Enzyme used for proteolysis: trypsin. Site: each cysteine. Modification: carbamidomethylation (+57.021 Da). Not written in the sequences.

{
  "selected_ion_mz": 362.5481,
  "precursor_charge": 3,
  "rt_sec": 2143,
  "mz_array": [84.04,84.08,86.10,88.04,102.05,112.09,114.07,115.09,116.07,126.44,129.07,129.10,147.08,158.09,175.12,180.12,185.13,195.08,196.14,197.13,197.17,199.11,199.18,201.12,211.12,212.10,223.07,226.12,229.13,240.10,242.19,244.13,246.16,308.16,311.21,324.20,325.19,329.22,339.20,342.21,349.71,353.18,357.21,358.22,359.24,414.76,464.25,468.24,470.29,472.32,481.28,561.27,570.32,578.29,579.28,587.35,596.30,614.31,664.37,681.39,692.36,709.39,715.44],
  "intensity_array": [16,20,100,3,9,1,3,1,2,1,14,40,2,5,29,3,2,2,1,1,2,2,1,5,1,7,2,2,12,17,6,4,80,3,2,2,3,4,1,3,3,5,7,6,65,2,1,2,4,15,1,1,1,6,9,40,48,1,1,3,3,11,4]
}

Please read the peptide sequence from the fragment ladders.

Precursor (3+) at m/z 362.5481: neutral mass 1084.622 Da.

From the C-terminus, the y series, with water plus one proton (19.018) as its origin:
y1 175.12: +156.10 = R
y2 246.16: +71.04 = A
y3 359.24: +113.08 = L/I
y4 472.32: +113.08 = L/I
y5 587.35: +115.03 = D
y6 715.44: +128.09 = K
Mass difference, last y ion to MH+: 370.19 = a stretch that the mass alone does not identify

From these steps alone: {370.19}KDLLAR. Read L as L or I.

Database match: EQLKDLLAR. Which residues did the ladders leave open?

370.19 = EQL (calculated 370.185)
Peptide mass: 1084.624 Da (calculated).

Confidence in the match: secure
Peak annotations: 84.04 is immonium E-H2O, 84.08 is immonium K-NH3, 86.10 is immonium L/I, 88.04 is immonium D, 102.05 is a1, 112.09 is immonium R-NH3, 158.09 is y1-NH3, 175.12 is y1, 180.12 is y3²⁺, 185.13 is int(LA), 229.13 is y2-NH3, 240.10 is b2-H2O, 242.19 is int(LK), 244.13 is int(KD), 246.16 is y2, 342.21 is y3-NH3, 349.71 is y6-NH3²⁺, 353.18 is b3-H2O, 357.21 is int(LKD), 358.22 is y6²⁺, 359.24 is y3, 414.76 is y7²⁺, 472.32 is y4, 481.28 is b4-H2O, 570.32 is y5-NH3, 587.35 is y5, 596.30 is b5-H2O, 614.31 is b5, 709.39 is b6-H2O, 715.44 is y6